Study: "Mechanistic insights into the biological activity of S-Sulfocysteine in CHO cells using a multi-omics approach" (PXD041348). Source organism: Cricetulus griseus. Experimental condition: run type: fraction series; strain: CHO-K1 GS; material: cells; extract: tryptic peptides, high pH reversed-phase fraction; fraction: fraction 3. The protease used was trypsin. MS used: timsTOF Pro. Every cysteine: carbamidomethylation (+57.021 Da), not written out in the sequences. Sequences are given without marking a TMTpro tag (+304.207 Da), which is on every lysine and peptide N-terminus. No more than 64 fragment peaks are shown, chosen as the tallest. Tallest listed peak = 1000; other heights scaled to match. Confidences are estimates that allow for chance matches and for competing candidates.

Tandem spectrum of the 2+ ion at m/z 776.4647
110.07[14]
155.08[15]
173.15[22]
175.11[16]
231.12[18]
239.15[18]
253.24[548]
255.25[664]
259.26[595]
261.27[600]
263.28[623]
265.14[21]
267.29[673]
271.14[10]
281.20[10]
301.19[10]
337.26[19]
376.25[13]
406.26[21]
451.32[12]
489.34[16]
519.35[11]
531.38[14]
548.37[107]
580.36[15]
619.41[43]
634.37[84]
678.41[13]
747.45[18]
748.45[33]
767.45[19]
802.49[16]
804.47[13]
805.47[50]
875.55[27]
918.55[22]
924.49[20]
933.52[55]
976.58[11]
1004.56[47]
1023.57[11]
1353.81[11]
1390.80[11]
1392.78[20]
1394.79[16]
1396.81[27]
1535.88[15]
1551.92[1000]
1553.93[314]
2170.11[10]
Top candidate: IETVEGAPK - 70%; alternatively IETVGEAPK - 20%
These differ by one swap of neighbours.
Ions assigned (best match): {"y1+": 451.32, "a2+": 519.35, "y2+": 548.37, "y3+": 619.41, "b4+": 747.45, "p-H2O++": 767.45, "y5+": 805.47, "b6+": 933.52, "b7+": 1004.56, "p+": 1551.92}